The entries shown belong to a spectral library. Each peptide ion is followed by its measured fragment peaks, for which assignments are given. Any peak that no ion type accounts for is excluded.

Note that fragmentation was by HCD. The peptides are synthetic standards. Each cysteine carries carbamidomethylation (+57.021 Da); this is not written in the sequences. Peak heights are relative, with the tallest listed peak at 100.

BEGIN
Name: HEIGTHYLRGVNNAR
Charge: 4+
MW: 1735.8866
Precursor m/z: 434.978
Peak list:
110.071 100 "immonium H" / 112.087 4 "immonium R-NH3" / 136.076 19 "immonium Y" / 158.092 5 "y1-NH3" / 159.077 3 "int. GT"
175.119 16 "y1" / 239.113 14 "a2" / 246.155 3 "y2" / 249.098 5 "b2-H2O" / 267.108 20 "b2"
273.133 3 "int. HY-CO" / 301.128 3 "int. HY" / 360.198 3 "y3" / 362.181 6 "b3-H2O" / 380.192 5 "b3"
393.719 3 "y7++" / 400.551 7 "y10+++" / 437.212 4 "b4" / 450.262 13 "y8++" / 457.220 3 "y4-NH3"
474.243 8 "y4" / 520.251 9 "b5-H2O" / 523.280 5 "y9-NH3++" / 531.793 44 "y9++" / 538.260 5 "b5"
600.328 9 "y10++" / 630.331 12 "y6" / 670.355 3 "y12-H2O++" / 670.845 3 "y12-NH3++" / 679.357 14 "y12++"
769.404 6 "y7-NH3" / 882.490 4 "y8-NH3"
END
Probability: 99%

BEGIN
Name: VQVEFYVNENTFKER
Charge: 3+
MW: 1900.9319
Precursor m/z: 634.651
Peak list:
120.081 21 "immonium F" / 136.076 28 "immonium Y" / 175.119 13 "y1" / 200.139 14 "a2" / 201.123 15 "int. VE-CO"
211.108 38 "b2-NH3" / 214.118 3 "int. VN" / 228.134 100 "b2" / 229.117 40 "int. VE" / 231.113 4 "int. TF-H2O"
235.144 14 "int. YV-CO" / 244.093 4 "int. NE" / 249.123 13 "int. TF" / 259.108 3 "int. EF-H2O" / 263.139 5 "int. YV"
277.118 17 "int. EF" / 283.144 23 "int. FY-CO" / 304.161 11 "y2" / 311.139 19 "int. FY" / 327.202 10 "b3"
339.166 3 "int. QVE-H2O" / 357.176 4 "int. QVE" / 376.186 27 "int. VEF" / 410.207 4 "int. FYV" / 422.170 7 "int. EFY-H2O"
432.256 11 "y3" / 440.181 12 "int. EFY" / 510.742 3 "y8-NH3++" / 519.253 21 "y8++" / 539.250 9 "int. VEFY"
560.276 4 "y9-NH3++" / 568.788 26 "y9++" / 579.324 12 "y4" / 641.808 5 "y10-NH3++" / 650.319 33 "y10++"
680.372 13 "y5" / 715.343 5 "y11-NH3++" / 723.854 30 "y11++" / 777.389 4 "y6-NH3" / 779.372 10 "y12-H2O++"
788.376 20 "y12++" / 794.415 25 "y6" / 829.400 3 "y13-NH3++" / 837.910 21 "y13++" / 893.430 9 "y14-NH3++"
906.435 4 "y7-NH3" / 923.457 22 "y7" / 1019.492 3 "y8-H2O" / 1020.475 17 "y8-NH3" / 1037.500 76 "y8"
1119.545 9 "y9-NH3" / 1136.569 43 "y9" / 1282.609 4 "y10-NH3" / 1299.634 18 "y10" / 1446.700 8 "y11"
END
Probability: 99%